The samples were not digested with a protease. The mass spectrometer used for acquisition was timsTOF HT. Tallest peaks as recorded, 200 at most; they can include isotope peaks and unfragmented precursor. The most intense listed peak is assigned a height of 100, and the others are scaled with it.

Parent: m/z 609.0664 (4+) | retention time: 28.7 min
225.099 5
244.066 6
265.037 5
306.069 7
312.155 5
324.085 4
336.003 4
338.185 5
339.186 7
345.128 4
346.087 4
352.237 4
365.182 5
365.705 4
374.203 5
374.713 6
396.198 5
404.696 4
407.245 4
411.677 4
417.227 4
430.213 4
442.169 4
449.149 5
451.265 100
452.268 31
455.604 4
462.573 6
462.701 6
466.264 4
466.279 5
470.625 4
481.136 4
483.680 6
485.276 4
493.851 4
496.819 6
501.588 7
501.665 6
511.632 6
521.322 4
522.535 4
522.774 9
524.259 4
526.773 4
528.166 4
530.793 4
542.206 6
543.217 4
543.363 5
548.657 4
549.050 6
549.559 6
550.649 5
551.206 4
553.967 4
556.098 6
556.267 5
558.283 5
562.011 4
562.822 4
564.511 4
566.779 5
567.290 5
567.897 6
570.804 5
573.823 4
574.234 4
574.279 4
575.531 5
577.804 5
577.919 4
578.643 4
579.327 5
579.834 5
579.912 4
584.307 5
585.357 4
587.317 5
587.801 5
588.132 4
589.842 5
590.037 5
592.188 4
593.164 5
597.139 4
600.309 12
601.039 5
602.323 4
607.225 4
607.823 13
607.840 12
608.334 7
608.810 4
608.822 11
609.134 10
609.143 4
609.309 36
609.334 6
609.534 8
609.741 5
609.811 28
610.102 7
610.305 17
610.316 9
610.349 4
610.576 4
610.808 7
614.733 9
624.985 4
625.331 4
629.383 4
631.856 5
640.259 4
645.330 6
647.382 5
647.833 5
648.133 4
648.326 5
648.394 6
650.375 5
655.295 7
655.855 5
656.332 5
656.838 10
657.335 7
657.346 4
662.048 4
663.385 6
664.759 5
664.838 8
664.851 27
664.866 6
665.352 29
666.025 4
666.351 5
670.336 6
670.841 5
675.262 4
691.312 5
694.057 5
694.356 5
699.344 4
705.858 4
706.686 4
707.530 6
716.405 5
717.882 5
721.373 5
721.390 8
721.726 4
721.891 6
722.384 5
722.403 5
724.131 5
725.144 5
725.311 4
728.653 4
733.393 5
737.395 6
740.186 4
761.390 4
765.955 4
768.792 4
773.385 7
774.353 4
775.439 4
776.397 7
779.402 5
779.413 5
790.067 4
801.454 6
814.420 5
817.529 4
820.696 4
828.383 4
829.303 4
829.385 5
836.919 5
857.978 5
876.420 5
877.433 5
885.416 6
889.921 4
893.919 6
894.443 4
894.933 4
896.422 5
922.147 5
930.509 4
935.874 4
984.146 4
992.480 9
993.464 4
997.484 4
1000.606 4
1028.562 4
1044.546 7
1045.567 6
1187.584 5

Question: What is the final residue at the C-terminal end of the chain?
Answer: The residue is arginine (R).

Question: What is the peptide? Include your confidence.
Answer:
* HSILPVDDDINGLNEEQKQLR [99%]

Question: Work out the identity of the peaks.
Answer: 225.099 (b(2)), 312.155 (internal-PVD), 338.185 (b(3)), 346.087 (internal-DDD), 430.213 (b(8)-H2O^2), 451.265 (b(4)), 452.268 (b(4) 13C), 522.774 (y(8)^2), 542.206 (internal-PVDDD), 570.804 (y(9)-NH3^2), 579.327 (y(9)^2), 579.834 (y(9)^2 13C), 629.383 (b(6)-H2O), 647.382 (b(6)), 655.295 (internal-PVDDDI), 655.855 (y(11)-H2O^2), 656.332 (y(11)-NH3^2), 664.851 (y(11)^2), 665.352 (y(11)^2 13C), 699.344 (y(18)^3), 721.390 (y(12)^2), 721.891 (y(12)^2 13C), 801.454 (y(6)), 877.433 (b(8)), 885.416 (y(15)-NH3^2), 893.919 (y(15)^2), 930.509 (y(7)), 992.480 (b(9)), 1044.546 (y(8))